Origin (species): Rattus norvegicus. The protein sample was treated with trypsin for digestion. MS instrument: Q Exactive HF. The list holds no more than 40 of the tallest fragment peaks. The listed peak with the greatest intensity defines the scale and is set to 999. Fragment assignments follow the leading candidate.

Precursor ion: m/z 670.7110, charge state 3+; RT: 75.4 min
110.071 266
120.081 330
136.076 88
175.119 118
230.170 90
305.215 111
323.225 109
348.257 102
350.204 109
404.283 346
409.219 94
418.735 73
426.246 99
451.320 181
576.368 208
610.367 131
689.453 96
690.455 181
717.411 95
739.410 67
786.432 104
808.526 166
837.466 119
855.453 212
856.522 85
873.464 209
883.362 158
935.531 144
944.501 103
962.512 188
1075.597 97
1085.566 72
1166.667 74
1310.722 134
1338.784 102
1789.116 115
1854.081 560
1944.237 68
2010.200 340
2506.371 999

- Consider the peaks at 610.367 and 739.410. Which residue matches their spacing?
  The gap comes to 129.043. The residue that fits is glutamate (E), residue mass 129.043.

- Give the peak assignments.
  y1 +R 175.119
y4 +PGP 426.246
y6 +LA 610.367
y7 +E 739.410
y8++ +P 418.735
y9 +V 935.531
b1 +[+304.2071]-V 404.283
b4 +PSE 717.411
b7 +SSA 962.512
b8 +L 1075.597
y4-NH3 409.219
b5-H2O 786.432
b6-H2O 873.464
b7-H2O 944.501
whole tag 305.215

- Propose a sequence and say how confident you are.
  #1 [+304.2071]-VPSESSALVPELAPGPR | 0.99